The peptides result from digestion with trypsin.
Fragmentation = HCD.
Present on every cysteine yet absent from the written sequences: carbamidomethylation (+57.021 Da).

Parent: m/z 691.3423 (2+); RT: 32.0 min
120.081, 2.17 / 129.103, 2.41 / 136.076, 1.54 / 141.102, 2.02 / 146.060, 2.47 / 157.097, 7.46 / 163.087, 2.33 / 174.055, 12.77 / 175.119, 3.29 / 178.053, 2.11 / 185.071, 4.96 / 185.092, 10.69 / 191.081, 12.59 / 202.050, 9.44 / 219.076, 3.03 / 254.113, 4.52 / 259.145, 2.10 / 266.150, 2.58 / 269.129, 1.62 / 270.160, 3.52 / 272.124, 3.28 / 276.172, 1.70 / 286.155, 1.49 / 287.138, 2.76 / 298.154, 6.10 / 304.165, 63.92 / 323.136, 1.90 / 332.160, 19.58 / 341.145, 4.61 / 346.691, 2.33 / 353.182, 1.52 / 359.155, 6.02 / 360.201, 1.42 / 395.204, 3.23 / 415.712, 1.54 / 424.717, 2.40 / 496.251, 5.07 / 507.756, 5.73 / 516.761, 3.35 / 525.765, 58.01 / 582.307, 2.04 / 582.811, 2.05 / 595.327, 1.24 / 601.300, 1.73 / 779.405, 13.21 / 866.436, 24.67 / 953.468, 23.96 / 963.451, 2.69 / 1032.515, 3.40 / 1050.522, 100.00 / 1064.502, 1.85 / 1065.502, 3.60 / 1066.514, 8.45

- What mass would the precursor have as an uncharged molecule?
  Result 1380.670 Da; calc: (m/z − 1.00728) × 2.

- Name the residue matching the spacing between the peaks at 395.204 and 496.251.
  Observed difference: 101.047. Matching residue: threonine (T). Residue mass: 101.048.

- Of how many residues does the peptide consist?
  Peptide length = 12 residues.

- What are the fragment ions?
  136.076 is immonium Y | 157.097 is int PS-CO | 175.119 is y1 | 185.092 is int PS | 191.081 is a1 | 254.113 is int PSS-H2O | 272.124 is int PSS | 304.165 is a2 | 332.160 is b2 | 346.691 is y6++ | 359.155 is int PSSS | 395.204 is y3 | 424.717 is y8-H2O++ | 496.251 is y4 | 516.761 is y10-H2O++ | 525.765 is y10++ | 582.307 is y11++ | 582.811 is y11++ iso1 | 779.405 is y7 | 866.436 is y8 | 953.468 is y9 | 1032.515 is y10-H2O | 1050.522 is y10

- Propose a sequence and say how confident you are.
  W[+31.9898]LPSSSPVTGYR - highly likely

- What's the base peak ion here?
  m/z 1050.522 is assigned as y10, that is, the last 10 residues (PSSSPVTGYR), charge 1+.

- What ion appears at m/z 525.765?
  mz=525.765; ion=y10++; description=the last 10 residues (PSSSPVTGYR), charge 2+

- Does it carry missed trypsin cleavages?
  No site was missed.